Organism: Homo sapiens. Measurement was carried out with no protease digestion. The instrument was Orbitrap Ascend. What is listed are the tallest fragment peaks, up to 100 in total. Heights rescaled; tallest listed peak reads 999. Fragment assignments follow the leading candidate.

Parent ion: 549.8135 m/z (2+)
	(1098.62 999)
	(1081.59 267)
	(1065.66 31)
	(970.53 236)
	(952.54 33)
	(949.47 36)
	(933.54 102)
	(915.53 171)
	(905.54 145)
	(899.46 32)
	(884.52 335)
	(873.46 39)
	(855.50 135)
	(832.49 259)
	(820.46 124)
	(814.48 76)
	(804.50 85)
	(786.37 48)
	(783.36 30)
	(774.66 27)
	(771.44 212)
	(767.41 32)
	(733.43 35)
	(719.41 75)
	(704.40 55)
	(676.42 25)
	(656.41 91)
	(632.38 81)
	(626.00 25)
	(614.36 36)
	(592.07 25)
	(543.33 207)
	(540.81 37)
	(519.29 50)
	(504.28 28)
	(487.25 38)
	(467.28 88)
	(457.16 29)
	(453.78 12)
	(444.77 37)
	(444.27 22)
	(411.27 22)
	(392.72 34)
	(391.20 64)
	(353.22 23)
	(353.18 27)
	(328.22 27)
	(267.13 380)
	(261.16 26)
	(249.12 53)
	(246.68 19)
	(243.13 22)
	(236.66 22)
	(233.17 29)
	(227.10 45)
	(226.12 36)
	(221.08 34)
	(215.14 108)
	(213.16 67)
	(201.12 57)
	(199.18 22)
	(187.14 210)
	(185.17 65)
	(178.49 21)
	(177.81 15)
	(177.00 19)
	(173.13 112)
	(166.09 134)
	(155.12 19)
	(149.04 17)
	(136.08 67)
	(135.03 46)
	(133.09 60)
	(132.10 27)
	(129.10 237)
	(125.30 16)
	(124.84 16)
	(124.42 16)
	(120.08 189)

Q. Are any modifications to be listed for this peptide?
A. Modifications to report: none.

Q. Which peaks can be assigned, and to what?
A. 120.08 [F immonium], 166.09 [y1], 226.12 [b2-18], 227.10 [b2-17], 249.12 [y2-18], 267.13 [y2], 391.20 [b3], 467.28 [b8(2+)], 504.28 [int DFKL], 519.29 [b4], 540.81 [p-18(2+)], 614.36 [b5-18], 632.38 [b5], 719.41 [b6], 804.50 [a7], 814.48 [b7-18], 832.49 [b7], 855.50 [y7], 905.54 [a8], 915.53 [b8-18], 933.54 [b8], 970.53 [y8], 1098.62 [p]

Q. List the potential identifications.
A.
1. KDFKLSITF, 99%
Probably co-isolated: TIIDLPGITR [z=2] - 215.14 [b2], 328.22 [b3], 543.33 [y5], 656.41 [y6], 771.44 [y7], 884.52 [y8]